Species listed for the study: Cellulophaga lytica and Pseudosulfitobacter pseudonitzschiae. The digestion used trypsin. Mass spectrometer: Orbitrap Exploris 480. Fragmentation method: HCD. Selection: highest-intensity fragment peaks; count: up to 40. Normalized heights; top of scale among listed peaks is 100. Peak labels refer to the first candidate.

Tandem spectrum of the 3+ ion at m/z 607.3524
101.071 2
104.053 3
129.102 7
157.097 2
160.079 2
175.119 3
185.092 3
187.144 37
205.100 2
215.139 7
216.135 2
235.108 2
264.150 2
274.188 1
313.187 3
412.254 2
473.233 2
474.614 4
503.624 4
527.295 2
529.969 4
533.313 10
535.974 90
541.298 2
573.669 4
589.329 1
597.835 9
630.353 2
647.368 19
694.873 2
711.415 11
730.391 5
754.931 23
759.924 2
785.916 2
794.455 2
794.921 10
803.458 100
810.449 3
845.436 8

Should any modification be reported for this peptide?
Modifications to report: none.

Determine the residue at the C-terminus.
Arginine, written R.

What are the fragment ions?
175.119 = y_1 +R, 527.295 = y_5, 264.150 = y_5(2+), 810.449 = y_8 +PSV, 533.313 = y_10(2+) +VR, 711.415 = y_13(2+) +KVE, 754.931 = y_14(2+) +S, 503.624 = y_14(3+), 803.458 = y_15(2+) +P, 535.974 = y_15(3+), 573.669 = y_16(3+) +L, 215.139 = b_2 +TL, 794.455 = y_15-H2O(2+), 589.329 = b_11-NH3(2+), 187.144 = a_2, 157.097 = internal-PS-CO, 185.092 = internal-PS, 216.135 = internal-SK, 313.187 = internal-PSK, 412.254 = internal-PSKV, 541.298 = internal-PSKVE

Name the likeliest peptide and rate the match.
TLPSKVEVRPSVPPSAR (0.99)